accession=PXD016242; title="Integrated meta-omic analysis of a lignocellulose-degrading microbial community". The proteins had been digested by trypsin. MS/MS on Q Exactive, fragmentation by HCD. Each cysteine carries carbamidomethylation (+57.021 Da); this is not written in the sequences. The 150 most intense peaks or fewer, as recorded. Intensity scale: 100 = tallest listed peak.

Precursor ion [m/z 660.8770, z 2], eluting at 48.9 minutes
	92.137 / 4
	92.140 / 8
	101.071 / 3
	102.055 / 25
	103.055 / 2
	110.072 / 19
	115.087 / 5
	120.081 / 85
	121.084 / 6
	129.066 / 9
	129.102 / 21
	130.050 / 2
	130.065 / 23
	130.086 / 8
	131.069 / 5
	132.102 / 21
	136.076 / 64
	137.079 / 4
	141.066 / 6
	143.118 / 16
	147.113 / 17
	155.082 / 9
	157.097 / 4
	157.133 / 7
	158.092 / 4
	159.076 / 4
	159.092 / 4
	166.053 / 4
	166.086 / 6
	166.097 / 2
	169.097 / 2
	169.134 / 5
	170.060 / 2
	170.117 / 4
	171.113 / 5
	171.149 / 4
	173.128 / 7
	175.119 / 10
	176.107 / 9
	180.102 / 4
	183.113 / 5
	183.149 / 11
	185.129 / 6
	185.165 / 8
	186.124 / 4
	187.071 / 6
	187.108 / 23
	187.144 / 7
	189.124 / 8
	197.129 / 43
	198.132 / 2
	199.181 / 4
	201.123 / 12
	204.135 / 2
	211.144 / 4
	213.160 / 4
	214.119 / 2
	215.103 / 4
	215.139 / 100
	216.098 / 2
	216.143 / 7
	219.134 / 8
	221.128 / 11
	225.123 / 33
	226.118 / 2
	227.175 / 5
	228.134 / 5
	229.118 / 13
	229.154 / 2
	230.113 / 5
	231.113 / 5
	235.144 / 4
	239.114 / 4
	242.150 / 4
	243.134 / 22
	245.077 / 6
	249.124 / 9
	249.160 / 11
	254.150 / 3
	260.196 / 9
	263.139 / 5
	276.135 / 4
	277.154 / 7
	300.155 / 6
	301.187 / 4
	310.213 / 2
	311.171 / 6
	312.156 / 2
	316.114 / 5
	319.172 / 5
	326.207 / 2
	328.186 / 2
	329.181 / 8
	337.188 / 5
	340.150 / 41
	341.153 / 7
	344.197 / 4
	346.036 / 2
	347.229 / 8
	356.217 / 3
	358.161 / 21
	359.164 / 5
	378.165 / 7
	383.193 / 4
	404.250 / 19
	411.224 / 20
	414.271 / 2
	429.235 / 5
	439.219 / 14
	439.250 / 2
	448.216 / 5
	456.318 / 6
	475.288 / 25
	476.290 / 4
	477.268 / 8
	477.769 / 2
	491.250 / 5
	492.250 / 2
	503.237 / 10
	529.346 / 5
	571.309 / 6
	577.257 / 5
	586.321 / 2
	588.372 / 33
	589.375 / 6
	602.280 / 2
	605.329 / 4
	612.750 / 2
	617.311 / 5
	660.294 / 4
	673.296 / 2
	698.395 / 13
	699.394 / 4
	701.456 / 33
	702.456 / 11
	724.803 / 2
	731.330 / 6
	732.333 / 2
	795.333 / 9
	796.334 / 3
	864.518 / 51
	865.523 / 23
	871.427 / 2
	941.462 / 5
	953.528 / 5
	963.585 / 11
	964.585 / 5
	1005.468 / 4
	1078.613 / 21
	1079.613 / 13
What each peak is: [(147.113, "y1"), (260.196, "y2"), (347.229, "y3"), (404.250, "y4"), (475.288, "y5"), (588.372, "y6"), (701.456, "y7"), (864.518, "y8"), (963.585, "y9"), (1078.613, "y10"), (243.134, "b2"), (358.161, "b3"), (129.102, "y1-H2O"), (130.086, "y1-NH3"), (225.123, "b2-H2O"), (340.150, "b3-H2O"), (439.219, "b4-H2O"), (602.280, "b5-H2O"), (102.055, "a1"), (215.139, "a2"), (101.071, "internal AG-CO"), (129.066, "internal AG"), (157.133, "internal LA-CO"), (173.128, "internal SL-CO"), (183.113, "internal SL-H2O"), (185.129, "internal LA"), (187.108, "internal DV-CO"), (199.181, "internal IL-CO"), (201.123, "internal SL"), (215.103, "internal DV"), (216.098, "internal AGS"), (227.175, "internal IL"), (229.118, "internal LD"), (235.144, "internal VY-CO"), (242.150, "internal LAG"), (249.160, "internal YI-CO"), (263.139, "internal VY"), (277.154, "internal YI"), (328.186, "internal LDV"), (329.181, "internal LAGS"), (378.165, "internal DVY"), (491.250, "internal LDVY"), (136.076, "imm Y"), (137.079, "imm Y 13C"), (216.143, "a2 13C"), (341.153, "b3-H2O 13C"), (359.164, "b3 13C"), (476.290, "y5 13C"), (492.250, "internal LDVY 13C"), (589.375, "y6 13C"), (702.456, "y7 13C"), (865.523, "y8 13C"), (964.585, "y9 13C"), (1079.613, "y10 13C")]
Matches:
- ELDVYILAGSLK (confidence 99%)
PTMs: none | Molecular formula: C61H101N13O19 | Theoretical neutral mass: 1319.7337 Da | Error: +4.4 ppm | Matched intensity: 56% | Protein match: Toxic anion resistance family protein (Cst_c05840, L7VM90) | Location: 167-178 | Species: Thermoclostridium stercorarium | Precursor neutral mass: 1319.739 Da | Order not shown by the fragments: E1-L2